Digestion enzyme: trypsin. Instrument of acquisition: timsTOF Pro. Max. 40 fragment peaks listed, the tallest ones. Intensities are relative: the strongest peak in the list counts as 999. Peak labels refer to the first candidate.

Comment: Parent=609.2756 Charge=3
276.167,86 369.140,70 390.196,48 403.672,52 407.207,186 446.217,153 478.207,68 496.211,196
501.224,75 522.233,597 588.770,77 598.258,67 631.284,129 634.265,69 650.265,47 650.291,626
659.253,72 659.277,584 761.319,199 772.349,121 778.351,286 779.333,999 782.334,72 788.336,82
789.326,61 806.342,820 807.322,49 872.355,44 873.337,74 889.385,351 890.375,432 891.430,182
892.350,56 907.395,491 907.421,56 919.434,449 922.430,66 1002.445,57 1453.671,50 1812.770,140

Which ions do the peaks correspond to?
* 276.167 = y2 +TR
* 407.207 = y3 +M
* 522.233 = y4 +D
* 650.291 = y5 +Q
* 779.333 = y6 +E
* 907.395 = y7 +Q
* 496.211 = b5
* 659.277 = b6 +Y
* 806.342 = b7 +F
* 403.672 = b7^2+
* 919.434 = b8 +L
* 588.770 = b10^2+ +QE
* 761.319 = y6-H2O
* 889.385 = y7-H2O
* 890.375 = y7-NH3
* 478.207 = b5-H2O
* 788.336 = b7-H2O
* 631.284 = a6
* 778.351 = a7
* 891.430 = a8

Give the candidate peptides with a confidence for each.
- ESHAAYFLQEQDMTR - 0.99

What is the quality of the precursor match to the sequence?
The mass error is -2.8 ppm, as the calculated m/z is 609.2773.

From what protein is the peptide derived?
ATP-dependent clp protease ATP-binding subunit ClpA (clpA, A0A0H3C9D6), residues 118 to 132.

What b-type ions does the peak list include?
b5, b6, b7, b8 and b10.

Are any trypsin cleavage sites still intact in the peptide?
None were missed.